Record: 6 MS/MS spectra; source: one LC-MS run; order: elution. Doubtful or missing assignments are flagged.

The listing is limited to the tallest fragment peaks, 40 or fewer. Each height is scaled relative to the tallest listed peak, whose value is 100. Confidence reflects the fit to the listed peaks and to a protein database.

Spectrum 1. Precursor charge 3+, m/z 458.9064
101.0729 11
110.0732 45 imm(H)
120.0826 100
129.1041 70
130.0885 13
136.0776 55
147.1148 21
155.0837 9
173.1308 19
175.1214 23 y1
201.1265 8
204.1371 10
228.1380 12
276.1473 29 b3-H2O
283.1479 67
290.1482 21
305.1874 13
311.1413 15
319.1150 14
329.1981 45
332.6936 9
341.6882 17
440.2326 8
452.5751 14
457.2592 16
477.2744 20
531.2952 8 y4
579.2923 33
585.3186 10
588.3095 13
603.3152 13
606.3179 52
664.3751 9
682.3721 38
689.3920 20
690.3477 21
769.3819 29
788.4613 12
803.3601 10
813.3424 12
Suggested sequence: HGVGQIDHIENR - 60%
Neutral mass: 1373.697 Da

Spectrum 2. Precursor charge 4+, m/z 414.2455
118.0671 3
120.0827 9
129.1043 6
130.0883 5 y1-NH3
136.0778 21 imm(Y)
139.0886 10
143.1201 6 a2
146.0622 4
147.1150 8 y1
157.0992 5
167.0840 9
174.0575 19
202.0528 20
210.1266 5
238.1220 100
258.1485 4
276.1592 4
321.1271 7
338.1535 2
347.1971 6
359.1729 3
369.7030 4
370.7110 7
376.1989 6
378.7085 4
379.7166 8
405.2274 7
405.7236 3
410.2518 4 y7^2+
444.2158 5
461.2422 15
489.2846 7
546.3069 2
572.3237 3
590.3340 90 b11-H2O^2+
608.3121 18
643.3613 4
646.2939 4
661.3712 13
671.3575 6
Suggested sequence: AVTTSVIYPHKPVNK - 60%
Neutral mass: 1652.953 Da

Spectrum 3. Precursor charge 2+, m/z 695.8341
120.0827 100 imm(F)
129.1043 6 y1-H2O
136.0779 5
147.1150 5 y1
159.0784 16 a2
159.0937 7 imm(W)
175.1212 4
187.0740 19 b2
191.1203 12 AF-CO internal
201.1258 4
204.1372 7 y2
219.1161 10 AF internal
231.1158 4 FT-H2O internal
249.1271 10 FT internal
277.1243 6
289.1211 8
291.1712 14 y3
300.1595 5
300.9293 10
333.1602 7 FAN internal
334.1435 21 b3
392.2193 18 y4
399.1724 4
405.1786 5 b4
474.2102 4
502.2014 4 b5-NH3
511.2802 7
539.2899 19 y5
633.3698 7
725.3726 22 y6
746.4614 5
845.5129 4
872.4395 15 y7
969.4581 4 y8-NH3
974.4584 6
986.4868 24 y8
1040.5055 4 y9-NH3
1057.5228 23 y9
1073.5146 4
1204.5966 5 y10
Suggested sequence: DAFANFWFTSGK - 99%
Neutral mass: 1389.654 Da

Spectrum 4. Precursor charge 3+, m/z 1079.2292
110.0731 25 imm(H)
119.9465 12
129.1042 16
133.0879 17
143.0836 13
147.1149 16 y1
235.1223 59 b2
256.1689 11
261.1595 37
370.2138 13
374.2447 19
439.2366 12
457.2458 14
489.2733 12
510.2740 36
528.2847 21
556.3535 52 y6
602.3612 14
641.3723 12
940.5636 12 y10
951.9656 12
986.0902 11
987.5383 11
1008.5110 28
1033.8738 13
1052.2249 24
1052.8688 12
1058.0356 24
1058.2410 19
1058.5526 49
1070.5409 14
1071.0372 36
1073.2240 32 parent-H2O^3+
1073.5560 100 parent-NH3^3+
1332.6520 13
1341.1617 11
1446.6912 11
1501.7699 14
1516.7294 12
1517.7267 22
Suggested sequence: HPETNEVM(+15.99)IRPDELFTQEIAEAIPAAGIK - 45%; or WNGVQWEFISSTKETEDIKNQLIVADGK - 5%
Neutral mass: 3234.666 Da

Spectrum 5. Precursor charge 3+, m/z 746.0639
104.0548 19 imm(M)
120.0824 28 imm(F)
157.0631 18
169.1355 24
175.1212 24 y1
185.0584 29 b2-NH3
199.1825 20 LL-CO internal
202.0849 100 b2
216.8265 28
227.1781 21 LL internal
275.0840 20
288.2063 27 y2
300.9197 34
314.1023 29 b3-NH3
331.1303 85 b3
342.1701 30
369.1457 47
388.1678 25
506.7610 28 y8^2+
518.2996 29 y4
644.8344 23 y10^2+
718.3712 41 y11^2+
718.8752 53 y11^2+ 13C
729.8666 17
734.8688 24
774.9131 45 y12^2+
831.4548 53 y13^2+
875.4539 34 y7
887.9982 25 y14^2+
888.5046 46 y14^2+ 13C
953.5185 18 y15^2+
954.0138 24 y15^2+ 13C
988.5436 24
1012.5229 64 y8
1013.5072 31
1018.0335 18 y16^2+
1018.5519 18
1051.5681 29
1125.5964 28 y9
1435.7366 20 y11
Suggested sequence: SNEMLLIFYLHELDTEIR - 99%
Neutral mass: 2235.170 Da

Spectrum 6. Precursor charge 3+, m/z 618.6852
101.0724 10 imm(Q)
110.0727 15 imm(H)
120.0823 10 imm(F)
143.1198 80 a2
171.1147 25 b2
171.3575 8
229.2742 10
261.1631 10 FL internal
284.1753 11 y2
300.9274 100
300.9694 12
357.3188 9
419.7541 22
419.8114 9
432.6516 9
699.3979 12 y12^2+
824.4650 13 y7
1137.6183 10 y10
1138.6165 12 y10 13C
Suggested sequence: GIASQFLELAENLAIHK - 90%
Taxon: Brochothrix thermosphacta
Neutral mass: 1853.034 Da

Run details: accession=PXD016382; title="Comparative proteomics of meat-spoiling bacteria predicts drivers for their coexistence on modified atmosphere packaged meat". Sample details: material: bacterial cells; medium: meat simulation medium; time: exponential growth phase. Digestion of the proteins employed trypsin. Fragmentation by HCD; spectra measured on Q Exactive HF-X.